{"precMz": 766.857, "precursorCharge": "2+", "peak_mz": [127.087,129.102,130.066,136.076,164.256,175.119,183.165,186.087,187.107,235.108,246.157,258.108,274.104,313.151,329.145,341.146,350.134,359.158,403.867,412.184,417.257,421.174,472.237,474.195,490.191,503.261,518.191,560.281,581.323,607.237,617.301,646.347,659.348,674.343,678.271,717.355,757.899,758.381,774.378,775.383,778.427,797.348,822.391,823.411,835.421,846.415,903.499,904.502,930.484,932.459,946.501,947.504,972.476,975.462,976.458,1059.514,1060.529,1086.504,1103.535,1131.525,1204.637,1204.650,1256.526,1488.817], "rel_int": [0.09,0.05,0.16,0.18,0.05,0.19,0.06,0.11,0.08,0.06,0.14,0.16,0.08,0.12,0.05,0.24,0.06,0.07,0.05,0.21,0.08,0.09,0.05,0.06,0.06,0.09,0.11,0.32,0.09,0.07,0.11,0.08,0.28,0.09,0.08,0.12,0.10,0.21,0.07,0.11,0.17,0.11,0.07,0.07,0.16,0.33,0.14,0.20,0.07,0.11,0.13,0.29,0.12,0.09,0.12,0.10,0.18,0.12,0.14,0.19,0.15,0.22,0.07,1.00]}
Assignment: ETGAAQEAEWNK[+43.0058]R
Confidence: 65%
Next best: n/a
Assignments: 175.119: y1, 341.146: b4-H2O, 359.158: b4, 412.184: b5-H2O, 646.347: y4, 775.383: y5, 846.415: y6, 975.462: y7, 1086.504: y8-NH3, 1103.535: y8

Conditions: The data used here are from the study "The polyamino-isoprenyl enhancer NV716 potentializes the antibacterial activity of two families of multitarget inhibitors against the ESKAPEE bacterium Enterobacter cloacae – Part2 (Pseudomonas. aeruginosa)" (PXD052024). The sample was obtained from Pseudomonas aeruginosa BWHPSA046. Sample details: strain: PAO1; material: total cell lysate; extract: streptavidin enrichment of desthiobiotin-clicked proteins. The digestion used trypsin. Measurements were performed with Q Exactive Plus as the instrument. Fragment peaks have been charge-reduced to 1+ wherever their charge could be determined.